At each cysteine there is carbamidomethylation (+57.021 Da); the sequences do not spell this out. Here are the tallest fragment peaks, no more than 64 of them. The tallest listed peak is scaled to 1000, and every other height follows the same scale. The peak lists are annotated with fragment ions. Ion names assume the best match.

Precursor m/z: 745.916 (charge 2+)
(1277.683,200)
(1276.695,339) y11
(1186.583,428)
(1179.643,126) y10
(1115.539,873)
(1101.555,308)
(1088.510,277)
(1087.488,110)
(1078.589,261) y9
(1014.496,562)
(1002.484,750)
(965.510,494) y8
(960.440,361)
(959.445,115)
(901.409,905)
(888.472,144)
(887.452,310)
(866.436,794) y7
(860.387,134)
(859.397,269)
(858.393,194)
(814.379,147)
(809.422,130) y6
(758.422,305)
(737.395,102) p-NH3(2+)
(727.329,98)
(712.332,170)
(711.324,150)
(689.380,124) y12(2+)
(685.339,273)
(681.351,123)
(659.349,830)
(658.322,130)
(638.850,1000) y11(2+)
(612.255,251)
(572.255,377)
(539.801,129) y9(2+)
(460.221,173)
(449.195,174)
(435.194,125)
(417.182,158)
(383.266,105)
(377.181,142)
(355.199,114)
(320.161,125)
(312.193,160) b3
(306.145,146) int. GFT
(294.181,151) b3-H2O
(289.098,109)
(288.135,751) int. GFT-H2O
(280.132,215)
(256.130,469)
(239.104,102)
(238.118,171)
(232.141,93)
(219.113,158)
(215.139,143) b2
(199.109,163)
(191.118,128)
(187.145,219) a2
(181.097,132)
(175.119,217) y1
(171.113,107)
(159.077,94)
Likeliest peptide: LTPTLVGFTEKER
Assignment confidence: confident, 99%
Calculated mass: 1489.8140 Da | Matched intensity: 31% | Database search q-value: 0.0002 | Observed mass: 1489.817 Da | Order not shown by the fragments: F8-E12

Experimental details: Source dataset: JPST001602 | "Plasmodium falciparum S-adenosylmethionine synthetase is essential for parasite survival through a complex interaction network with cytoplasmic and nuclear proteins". Conditions of this sample: organism: Plasmodium falciparum; strain: NF54; extract: streptavidin pull-down of biotinylated proteins; method: nanoLC-MS/MS Orbitrap Exploris 480 DDA positive mode. The proteins were cleaved with trypsin. Fragmentation: HCD.